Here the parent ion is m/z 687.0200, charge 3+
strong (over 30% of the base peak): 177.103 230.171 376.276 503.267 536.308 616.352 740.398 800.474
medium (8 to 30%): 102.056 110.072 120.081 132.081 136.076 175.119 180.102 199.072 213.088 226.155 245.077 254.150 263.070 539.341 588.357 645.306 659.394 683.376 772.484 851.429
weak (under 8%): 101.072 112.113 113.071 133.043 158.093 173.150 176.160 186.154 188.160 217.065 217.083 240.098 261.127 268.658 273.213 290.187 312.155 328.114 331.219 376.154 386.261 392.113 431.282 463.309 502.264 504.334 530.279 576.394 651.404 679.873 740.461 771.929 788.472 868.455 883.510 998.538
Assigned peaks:
imm Q	101.072
imm E	102.056
imm F	120.081
imm C(cam)	133.043
int DE-CO	217.083
intact tag	230.171
int DE	245.077
int LM[Oxidation]	261.127
int M[Oxidation]D	263.070
y2²⁺	268.658
b1	331.219
int LM[Oxidation]D	376.154
y1	376.276
int M[Oxidation]DE	392.113
b3	503.267
y2	536.308
a4	588.357
b4	616.352
y3	683.376
y4	740.398
b6	800.474
y5-NH3	851.429
y5	868.455
b7-CH4SO	883.510
b8-CH4SO	998.538
Likeliest peptide: [TMT6plex]-TGDIALM[Oxidation]DEQGFC[Carbamidomethyl]K[TMT6plex]
Posterior probability: 0.90
Chemical formula: C82[13C]8H145N19[15N]2O29S2 | Monoisotopic mass: 2058.0168 Da | Mass error: +10.4 ppm | Protein: Medium-chain acyl-CoA ligase ACSF2, mitochondrial (Acsf2, Q8VCW8) | Stretches of unproven order: G2-D3, A5-L6, M7-E9

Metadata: organism=Mus musculus. Conditions of this sample: material: skeletal muscle. Protein cleavage by trypsin. Acquired on Q Exactive HF.